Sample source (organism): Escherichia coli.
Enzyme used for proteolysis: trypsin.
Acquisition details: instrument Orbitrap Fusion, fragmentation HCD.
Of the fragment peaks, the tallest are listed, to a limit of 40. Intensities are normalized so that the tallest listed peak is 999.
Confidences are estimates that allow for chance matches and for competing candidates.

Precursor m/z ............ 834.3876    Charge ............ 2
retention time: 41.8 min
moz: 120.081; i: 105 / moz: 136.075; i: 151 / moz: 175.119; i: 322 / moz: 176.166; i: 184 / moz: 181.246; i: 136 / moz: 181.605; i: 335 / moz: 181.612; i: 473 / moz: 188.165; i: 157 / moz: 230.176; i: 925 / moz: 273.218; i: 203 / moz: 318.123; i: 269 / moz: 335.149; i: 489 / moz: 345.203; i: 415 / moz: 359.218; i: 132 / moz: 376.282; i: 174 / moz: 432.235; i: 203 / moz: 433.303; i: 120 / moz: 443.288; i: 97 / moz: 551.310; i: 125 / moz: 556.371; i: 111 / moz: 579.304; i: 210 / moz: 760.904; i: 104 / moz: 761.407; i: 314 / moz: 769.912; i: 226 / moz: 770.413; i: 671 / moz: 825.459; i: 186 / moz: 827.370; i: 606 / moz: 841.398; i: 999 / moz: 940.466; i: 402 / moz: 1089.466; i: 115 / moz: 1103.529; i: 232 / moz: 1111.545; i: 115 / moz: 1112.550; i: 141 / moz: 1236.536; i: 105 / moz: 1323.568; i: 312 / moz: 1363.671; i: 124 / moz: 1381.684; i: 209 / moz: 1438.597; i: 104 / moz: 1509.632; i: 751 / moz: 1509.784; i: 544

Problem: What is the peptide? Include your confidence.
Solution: [TMT6plex]-DSFFDVYTEC[Carbamidomethyl]R 99%

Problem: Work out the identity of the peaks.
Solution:
- 175.119: y1
- 335.149: y2
- 827.370: y6
- 1089.466: y8
- 1236.536: y9
- 1323.568: y10
- 345.203: b1
- 432.235: b2
- 579.304: b3
- 841.398: b5
- 940.466: b6
- 1103.529: b7
- 318.123: y2-NH3
- 551.310: a3
- 120.081: imm F
- 136.075: imm Y

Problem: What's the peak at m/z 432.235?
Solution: The peak at m/z 432.235 is b2: the first 2 residues (DS), charge 1+.

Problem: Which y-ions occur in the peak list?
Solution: y1, y2, y6, y8, y9 and y10.

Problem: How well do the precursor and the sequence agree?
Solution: The m/z should be 834.3823 in theory, so the error is +6.4 ppm.

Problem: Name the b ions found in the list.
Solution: b1, b2, b3, b5, b6 and b7.